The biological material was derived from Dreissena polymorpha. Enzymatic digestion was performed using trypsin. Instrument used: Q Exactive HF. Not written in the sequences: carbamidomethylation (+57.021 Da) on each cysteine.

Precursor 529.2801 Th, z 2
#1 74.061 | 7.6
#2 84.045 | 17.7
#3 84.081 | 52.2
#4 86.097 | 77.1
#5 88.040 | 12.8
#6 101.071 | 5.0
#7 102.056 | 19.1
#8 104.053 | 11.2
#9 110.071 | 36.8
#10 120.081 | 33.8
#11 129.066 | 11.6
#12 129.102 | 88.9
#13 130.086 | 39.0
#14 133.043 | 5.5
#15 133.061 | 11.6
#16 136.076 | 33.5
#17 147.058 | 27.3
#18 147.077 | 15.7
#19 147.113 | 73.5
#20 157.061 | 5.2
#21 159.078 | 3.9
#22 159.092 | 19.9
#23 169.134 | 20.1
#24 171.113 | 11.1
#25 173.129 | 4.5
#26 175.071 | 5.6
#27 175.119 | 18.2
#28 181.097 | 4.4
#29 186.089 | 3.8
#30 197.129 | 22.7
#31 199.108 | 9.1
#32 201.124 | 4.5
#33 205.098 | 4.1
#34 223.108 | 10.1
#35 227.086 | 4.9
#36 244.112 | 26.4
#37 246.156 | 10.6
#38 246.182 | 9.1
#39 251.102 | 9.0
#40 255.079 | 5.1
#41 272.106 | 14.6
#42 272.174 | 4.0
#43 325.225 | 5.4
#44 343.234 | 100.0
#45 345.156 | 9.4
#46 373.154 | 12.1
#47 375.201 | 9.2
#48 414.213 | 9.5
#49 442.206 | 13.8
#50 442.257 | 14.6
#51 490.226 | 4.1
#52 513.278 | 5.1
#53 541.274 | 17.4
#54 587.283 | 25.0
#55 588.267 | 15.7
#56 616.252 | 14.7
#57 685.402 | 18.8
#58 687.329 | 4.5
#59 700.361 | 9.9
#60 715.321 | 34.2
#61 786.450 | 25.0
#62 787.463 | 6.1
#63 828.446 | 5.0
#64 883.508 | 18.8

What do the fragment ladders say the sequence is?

Precursor: m/z 529.2801; charge: 2+; neutral mass: 1056.546 Da.

For the y series, read from the C-terminus and start from water plus a proton (19.018):
y1 147.113: +128.095 = K
y2 246.182: +99.069 = V
y3 343.234: +97.052 = P
y? 685.402: +342.168 = possibly R + W (order not shown)
y? 786.450: +101.048 = T
y? 883.508: +97.058 = P
Whole peptide (MH+) minus the last y ion: 174.04 = a mass that would fit S + S

b ions: N-terminus first, starting mass one proton (1.007):
b? 272.106: +271.099 = an open gap
b? 373.154: +101.048 = T
b? 616.252: +243.098 = possibly D + Q, or E + N, or G + W (order not shown)
b? 715.321: +99.069 = V
Subtracting water and the last b ion from MH+: 324.22 = an open gap

That gives <174.04>PT<243.098>VPVK; these steps do not settle the rest.

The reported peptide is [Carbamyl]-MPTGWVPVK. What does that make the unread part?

[Carbamyl]-M weighs 174.046, for the gap of 174.04.
GW weighs 243.101, for the gap of 243.098.
Total: 1056.543 Da calculated, 1056.546 Da from the precursor.

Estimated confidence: 0.85
Explained peaks: 74.061 -> imm T, 84.081 -> imm K-NH3, 104.053 -> imm M, 129.102 -> y1-H2O, 130.086 -> y1-NH3, 147.058 -> a1, 147.113 -> y1, 159.092 -> imm W, 244.112 -> a2, 246.182 -> y2, 272.106 -> b2, 325.225 -> y3-H2O, 343.234 -> y3, 345.156 -> a3, 373.154 -> b3, 442.206 -> internal PTGW, 442.257 -> y8++, 541.274 -> internal PTGWV, 616.252 -> b5, 685.402 -> y6, 687.329 -> a6, 715.321 -> b6, 786.450 -> y7, 883.508 -> y8